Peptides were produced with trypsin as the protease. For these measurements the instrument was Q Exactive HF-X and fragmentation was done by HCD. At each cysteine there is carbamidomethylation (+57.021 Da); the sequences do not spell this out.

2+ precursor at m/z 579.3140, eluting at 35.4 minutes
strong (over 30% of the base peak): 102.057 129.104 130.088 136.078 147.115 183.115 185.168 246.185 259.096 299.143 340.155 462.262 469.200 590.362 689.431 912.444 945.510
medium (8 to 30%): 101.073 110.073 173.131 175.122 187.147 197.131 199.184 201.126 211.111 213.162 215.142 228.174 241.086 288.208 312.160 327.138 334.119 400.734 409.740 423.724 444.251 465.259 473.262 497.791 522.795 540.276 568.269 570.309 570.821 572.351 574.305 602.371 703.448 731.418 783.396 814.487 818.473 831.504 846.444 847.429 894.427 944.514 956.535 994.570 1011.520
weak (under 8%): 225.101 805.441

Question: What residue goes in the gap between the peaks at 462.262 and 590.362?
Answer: The observed gap, 128.100, agrees with the residue mass of lysine (K), 128.095.

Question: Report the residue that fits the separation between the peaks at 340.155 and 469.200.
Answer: The spacing of 129.045 matches glutamate (E), whose residue mass is 129.043.

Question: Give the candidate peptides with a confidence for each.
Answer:
1. [Gln->pyro-Glu]-QVEEVKSEVK, 99%

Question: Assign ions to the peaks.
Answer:
m/z 147.115: y1
m/z 246.185: y2
m/z 462.262: y4
m/z 590.362: y5
m/z 689.431: y6
m/z 818.473: y7
m/z 409.740: y7++
m/z 211.111: b2
m/z 340.155: b3
m/z 469.200: b4
m/z 568.269: b5
m/z 783.396: b7
m/z 912.444: b8
m/z 1011.520: b9
m/z 129.104: y1-H2O
m/z 130.088: y1-NH3
m/z 228.174: y2-H2O
m/z 444.251: y4-H2O
m/z 572.351: y5-H2O
m/z 400.734: y7-H2O++
m/z 465.259: y8-H2O++
m/z 894.427: b8-H2O
m/z 183.115: a2
m/z 312.160: a3
m/z 540.276: a5
m/z 570.309: p-H2O++
m/z 241.086: internal-EE-H2O
m/z 259.096: internal-EE
m/z 101.073: Q immonium
m/z 102.057: E immonium
Apparently also in the isolation window: LVVDEEGKLR (2+, m/z 579.34): y1 175.122, b2 213.162, y2 288.208, y5 602.371, y6 731.418, y7 846.444, y8 945.510